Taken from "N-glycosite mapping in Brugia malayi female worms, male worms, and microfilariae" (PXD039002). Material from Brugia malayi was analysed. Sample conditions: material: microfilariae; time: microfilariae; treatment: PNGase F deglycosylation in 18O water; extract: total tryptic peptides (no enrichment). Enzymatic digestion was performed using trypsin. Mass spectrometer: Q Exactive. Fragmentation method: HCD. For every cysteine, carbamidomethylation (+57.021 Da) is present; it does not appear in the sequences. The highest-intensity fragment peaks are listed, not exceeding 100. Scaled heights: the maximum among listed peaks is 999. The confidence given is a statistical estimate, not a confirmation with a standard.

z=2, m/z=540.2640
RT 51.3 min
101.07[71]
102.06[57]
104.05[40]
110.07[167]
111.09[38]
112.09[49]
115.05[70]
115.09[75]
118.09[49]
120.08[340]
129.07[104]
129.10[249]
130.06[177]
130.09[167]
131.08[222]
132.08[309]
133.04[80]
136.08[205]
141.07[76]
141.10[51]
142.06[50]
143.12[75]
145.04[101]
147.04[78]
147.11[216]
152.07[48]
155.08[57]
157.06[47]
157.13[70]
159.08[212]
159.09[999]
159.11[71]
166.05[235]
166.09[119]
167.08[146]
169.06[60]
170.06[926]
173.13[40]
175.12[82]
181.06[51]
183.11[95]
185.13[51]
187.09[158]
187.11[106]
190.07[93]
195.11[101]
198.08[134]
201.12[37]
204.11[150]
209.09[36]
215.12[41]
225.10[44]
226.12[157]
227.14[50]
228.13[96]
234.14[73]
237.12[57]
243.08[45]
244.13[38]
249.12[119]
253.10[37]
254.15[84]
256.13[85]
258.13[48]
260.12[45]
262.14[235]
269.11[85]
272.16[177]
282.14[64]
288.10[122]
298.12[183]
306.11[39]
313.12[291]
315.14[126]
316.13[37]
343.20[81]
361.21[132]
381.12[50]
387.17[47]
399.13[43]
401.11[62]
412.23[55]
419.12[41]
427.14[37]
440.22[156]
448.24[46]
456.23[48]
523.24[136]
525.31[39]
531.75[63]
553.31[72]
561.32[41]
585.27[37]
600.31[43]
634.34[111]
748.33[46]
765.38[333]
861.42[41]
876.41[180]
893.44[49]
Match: WQMSSVVDK (very strong)
Modifications: none
Elemental formula: C47H74N12O15S
Calculated mass: 1078.5117 Da
Precursor mass error: +1.6 ppm
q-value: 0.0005
Order not fixed by the main ion series: S4-V6
Peak assignments:
ion	m/z
y1	147.11
y2	262.14
y3	361.21
y6	634.34
y7	765.38
y8	893.44
b2	315.14
y1-H2O	129.10
y1-NH3	130.09
y2-H2O	244.13
y3-H2O	343.20
y8-NH3	876.41
b2-NH3	298.12
parent-NH3^2	531.75
int MSS-H2O	288.10
int MSS	306.11
Q immonium	101.07
M immonium	104.05
W immonium	159.09